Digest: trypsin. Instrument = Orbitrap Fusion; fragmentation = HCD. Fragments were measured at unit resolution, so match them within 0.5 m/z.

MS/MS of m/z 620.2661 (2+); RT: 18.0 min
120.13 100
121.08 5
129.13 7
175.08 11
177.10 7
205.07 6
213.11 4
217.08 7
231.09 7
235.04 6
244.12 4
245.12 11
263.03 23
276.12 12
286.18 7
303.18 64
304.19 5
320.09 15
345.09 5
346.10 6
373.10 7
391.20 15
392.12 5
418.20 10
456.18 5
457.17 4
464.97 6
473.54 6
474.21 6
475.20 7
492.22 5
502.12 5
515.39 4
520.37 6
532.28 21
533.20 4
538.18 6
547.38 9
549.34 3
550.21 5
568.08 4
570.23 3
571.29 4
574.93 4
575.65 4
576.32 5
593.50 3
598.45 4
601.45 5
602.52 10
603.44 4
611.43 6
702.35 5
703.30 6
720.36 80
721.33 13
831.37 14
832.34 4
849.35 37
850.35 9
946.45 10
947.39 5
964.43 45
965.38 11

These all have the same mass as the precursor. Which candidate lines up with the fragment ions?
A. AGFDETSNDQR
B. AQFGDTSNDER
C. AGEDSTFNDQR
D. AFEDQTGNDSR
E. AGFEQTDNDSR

A fits best. Number of matched b and y ions: 11 for A, 6 for B, 6 for C, 1 for D and 7 for E.

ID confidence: 0.99
Ions assigned:
120.13 → immonium F
129.13 → b2
175.08 → y1
276.12 → b3
286.18 → y2-NH3
303.18 → y2
373.10 → b4-H2O
391.20 → b4
392.12 → b4 M+1
418.20 → y3
492.22 → a5
502.12 → b5-H2O
532.28 → y4
533.20 → y4 M+1
547.38 → y9-H2O 2+
702.35 → y6-H2O
703.30 → y6-NH3
720.36 → y6
721.33 → y6 M+1
831.37 → y7-H2O
849.35 → y7
850.35 → y7 M+1
946.45 → y8-H2O
964.43 → y8
965.38 → y8 M+1